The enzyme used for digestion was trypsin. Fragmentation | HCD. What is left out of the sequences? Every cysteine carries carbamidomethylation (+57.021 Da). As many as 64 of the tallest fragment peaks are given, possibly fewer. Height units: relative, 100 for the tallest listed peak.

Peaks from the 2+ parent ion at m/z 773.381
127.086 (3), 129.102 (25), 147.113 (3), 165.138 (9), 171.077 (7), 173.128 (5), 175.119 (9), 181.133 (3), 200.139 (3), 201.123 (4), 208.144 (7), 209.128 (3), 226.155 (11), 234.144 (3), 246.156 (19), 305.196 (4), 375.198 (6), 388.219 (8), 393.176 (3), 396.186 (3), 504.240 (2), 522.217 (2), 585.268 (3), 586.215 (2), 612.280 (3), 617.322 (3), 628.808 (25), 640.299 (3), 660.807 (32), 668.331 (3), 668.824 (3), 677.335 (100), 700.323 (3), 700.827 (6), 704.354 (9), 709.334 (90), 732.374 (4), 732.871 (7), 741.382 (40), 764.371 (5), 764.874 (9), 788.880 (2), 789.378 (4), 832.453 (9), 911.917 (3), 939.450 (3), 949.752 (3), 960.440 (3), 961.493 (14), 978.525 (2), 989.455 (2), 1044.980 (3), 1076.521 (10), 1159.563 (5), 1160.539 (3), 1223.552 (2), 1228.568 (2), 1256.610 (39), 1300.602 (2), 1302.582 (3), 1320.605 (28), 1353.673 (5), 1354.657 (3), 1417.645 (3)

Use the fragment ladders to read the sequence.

Precursor (2+) at m/z 773.381: neutral mass 1544.747 Da.

In the y series, reading runs from the C-terminus and begins at water plus a proton (19.018):
y1 175.119: +156.101 = R
y2 246.156: +71.037 = A
y3 375.198: +129.042 = E
y4 504.240: +129.042 = E
y5 617.322: +113.082 = L/I
y6 704.354: +87.032 = S
y7 832.453: +128.099 = K
y8 961.493: +129.040 = E
y9 1076.521: +115.028 = D
y10 1223.552: +147.031 = M(+15.99)
y11 1320.605: +97.053 = P
Subtract the last y ion from the whole peptide (MH+): 225.15 = a mass that would fit K + P

b series (read from the N-terminus; start 1.007, a proton):
b2 226.155: +225.148 = a mass that would fit K + P
b? 585.268: +359.113 = an unresolved gap
b? 1300.602: +715.334 = an unresolved gap
Last b -> MH+ - H2O (whole peptide): 227.14 = a mass that would fit A + R, or L/I + N, or Q + V

The steps fix [225.148]PM[Oxidation]DEKSLEEAR, where a mass stands for residues that they leave open. L stands for leucine or isoleucine, which have the same mass.

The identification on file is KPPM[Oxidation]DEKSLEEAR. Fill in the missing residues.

225.148 = KP (calculated 225.148)
Peptide mass: 1544.750 Da (calculated).

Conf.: secure
Annotation: 175.119 is y1; 246.156 is y2; 375.198 is y3; 504.240 is y4; 617.322 is y5; 704.354 is y6; 832.453 is y7; 961.493 is y8; 1076.521 is y9; 1223.552 is y10; 612.280 is y10 2+; 1320.605 is y11; 660.807 is y11 2+; 709.334 is y12 2+; 226.155 is b2; 585.268 is b5; 1300.602 is b11; 1159.563 is y10-CH4SO; 1256.610 is y11-CH4SO; 628.808 is y11-CH4SO 2+; 677.335 is y12-CH4SO 2+; 700.323 is y12-H2O 2+; 208.144 is b2-H2O; 209.128 is b2-NH3; 305.196 is b3-H2O; 978.525 is b9-CH4SO; 741.382 is parent-CH4SO 2+; 764.371 is parent-H2O 2+; 764.874 is parent-NH3 2+; 173.128 is SL-CO internal; 201.123 is SL internal; 586.215 is PPM[Oxidation]DE internal